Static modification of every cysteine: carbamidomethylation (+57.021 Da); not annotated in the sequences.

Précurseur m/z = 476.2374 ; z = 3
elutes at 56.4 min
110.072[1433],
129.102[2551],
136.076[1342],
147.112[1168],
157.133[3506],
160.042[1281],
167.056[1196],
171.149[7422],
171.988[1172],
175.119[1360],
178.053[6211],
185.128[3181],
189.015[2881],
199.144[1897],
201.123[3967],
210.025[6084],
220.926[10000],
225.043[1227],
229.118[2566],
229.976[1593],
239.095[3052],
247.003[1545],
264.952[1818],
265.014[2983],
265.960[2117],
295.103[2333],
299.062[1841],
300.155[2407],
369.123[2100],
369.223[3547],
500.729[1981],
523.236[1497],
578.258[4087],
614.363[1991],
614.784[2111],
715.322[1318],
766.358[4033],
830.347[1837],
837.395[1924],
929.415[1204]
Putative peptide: VVDLAVDHPSCSK
Confidence: 99%
Chemical formula: C60H99N17O21S; Organism: Drosophila melanogaster; Observed mass: 1425.690 Da
Peak assignments: {"147.112": "y1", "578.258": "y5", "715.322": "y6", "830.347": "y7", "929.415": "y8", "500.729": "y9++", "614.784": "y11++", "199.144": "b2", "129.102": "y1-H2O", "171.149": "a2", "300.155": "DLA internal", "110.072": "immonium H"}

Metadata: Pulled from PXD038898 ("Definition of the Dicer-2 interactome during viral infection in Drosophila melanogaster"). organism=Drosophila melanogaster. Recorded for this sample: material: whole adult flies; extract: anti-GFP immunoprecipitate. Digested with trypsin. Which instrument? Q Exactive.